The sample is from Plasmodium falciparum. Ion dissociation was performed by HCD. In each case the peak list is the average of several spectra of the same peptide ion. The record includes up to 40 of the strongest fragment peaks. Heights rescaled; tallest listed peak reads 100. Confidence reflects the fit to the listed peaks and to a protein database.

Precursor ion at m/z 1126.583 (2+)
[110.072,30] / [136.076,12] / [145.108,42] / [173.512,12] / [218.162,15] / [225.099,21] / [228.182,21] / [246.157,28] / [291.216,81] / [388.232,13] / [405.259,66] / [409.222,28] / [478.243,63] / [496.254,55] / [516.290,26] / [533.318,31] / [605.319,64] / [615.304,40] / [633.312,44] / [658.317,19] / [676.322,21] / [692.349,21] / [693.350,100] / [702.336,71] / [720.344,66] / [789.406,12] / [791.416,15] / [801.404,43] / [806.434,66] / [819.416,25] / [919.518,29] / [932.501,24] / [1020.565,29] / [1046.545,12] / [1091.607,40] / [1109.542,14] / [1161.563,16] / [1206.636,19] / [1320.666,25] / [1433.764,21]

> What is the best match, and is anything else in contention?
[+144.1021]-TYSHSVLNDATLLC[+57.0215]QNK[+144.1021]
Conf.: 0.99
Lower-ranked matches: n/a

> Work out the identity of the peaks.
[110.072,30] Imm-H / [136.076,12] Imm-Y / [145.108,42] intact tag / [173.512,12] ? / [218.162,15] a1 / [225.099,21] int. SH / [228.182,21] ? / [246.157,28] b1 / [291.216,81] y1 / [388.232,13] y2-NH3 / [405.259,66] y2 / [409.222,28] b2 / [478.243,63] b3-H2O / [496.254,55] b3 / [516.290,26] y3-NH3 / [533.318,31] y3 / [605.319,64] a4 / [615.304,40] b4-H2O / [633.312,44] b4 / [658.317,19] ? / [676.322,21] y4-NH3 / [692.349,21] a5 / [693.350,100] y4 / [702.336,71] b5-H2O / [720.344,66] b5 / [789.406,12] y5-NH3 / [791.416,15] a6 / [801.404,43] b6-H2O / [806.434,66] y5 / [819.416,25] b6 / [919.518,29] y6 / [932.501,24] b7 / [1020.565,29] y7 / [1046.545,12] b8 / [1091.607,40] y8 / [1109.542,14] ? / [1161.563,16] b9 / [1206.636,19] y9 / [1320.666,25] y10 / [1433.764,21] y11

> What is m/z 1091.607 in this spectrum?
m/z 1091.607 is assigned as y8, that is, the last 8 residues (ATLLCQNK), charge 1+.

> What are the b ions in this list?
b1, b2, b3, b4, b5, b6, b7, b8 and b9.

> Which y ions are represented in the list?
y1, y2, y3, y4, y5, y6, y7, y8, y9, y10 and y11.